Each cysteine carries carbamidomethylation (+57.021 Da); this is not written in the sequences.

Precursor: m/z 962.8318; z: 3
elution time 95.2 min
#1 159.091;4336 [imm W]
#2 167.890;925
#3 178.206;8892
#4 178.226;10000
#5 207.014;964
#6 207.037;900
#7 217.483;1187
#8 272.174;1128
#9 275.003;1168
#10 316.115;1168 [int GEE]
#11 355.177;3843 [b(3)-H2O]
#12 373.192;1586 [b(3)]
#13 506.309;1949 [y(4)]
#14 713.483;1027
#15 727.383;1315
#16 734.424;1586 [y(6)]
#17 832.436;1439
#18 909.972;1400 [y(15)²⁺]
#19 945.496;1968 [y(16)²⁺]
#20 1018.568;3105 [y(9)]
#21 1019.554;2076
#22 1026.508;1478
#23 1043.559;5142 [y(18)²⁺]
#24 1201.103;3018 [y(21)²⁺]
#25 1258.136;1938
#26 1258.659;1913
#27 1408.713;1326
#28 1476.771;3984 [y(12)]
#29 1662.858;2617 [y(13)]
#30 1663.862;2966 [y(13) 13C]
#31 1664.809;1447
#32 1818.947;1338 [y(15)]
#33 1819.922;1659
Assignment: VSWLGEEPVAGVWSEK(gg)GQVEVFALR, 0.90
Theoretical neutral mass: 2885.4712 Da
Error: +0.8 ppm
Backbone bonds with an ion: 10 of 24
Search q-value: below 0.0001
Source protein: Glutamate-rich WD repeat-containing protein 1 (GRWD1, Q9BQ67)
Protein positions: 157-181
Organism: Homo sapiens
Precursor neutral mass: 2885.474 Da
Residues the ladder does not order: V1-W3, G5-E7, P8-V9, G11-V12, S14-K16, G17-V19, E20-V21, F22-R25

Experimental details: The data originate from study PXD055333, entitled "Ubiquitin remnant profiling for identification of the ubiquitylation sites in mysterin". The sample was obtained from Homo sapiens. Sample details: strain: HEK293T; material: cells; genotype: mysterin RING finger mutant (H4014N) overexpression; extract: K-ε-GG ubiquitin remnant peptide enrichment. For digestion, trypsin was used. MS2 spectra: HCD, acquired on Orbitrap Fusion Lumos.